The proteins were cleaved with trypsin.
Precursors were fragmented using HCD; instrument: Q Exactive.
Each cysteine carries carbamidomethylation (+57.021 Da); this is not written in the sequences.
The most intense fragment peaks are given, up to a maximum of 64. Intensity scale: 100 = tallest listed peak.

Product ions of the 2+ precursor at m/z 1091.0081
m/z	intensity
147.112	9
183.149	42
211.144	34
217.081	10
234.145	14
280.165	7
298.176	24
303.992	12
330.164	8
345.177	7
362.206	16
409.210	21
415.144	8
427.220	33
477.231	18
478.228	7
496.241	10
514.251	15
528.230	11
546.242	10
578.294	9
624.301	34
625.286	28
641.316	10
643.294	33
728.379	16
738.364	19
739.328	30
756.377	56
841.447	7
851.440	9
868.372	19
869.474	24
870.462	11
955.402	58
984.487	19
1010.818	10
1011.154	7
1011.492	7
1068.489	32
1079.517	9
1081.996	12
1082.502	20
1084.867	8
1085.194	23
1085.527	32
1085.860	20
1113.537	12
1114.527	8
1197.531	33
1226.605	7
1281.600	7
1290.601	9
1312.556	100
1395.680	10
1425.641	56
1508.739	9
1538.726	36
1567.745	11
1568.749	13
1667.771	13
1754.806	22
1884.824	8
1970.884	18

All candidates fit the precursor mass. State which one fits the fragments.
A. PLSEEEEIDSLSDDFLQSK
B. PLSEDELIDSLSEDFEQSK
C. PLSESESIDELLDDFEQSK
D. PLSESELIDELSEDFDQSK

PLSESELIDELSEDFDQSK, choice D.

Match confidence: almost certain
Peaks accounted for:
- y11, 1312.556
- y8, 955.402
- b7, 756.377
- y12, 1425.641
- a2, 183.149
- y13, 1538.726
- y5, 624.301
- b2, 211.144
- b6, 643.294
- y10, 1197.531
- b4, 427.220
- y9, 1068.489
- y6, 739.328
- b6-H2O, 625.286
- b3, 298.176
- y15, 1754.806
- b4-H2O, 409.210
- parent-NH3 2+, 1082.502
- b7-H2O, 738.364
- b9, 984.487
- y7, 868.372
- y4, 477.231
- y17, 1970.884
- y3, 362.206
- a7, 728.379
- b5, 514.251
- y2, 234.145
- y14, 1667.771
- parent-H2O 2+, 1081.996
- b10, 1113.537
- internal SE, 217.081
- b5-H2O, 496.241
- y1, 147.112
- internal LSE, 330.164
- b3-H2O, 280.165
- y3-NH3, 345.177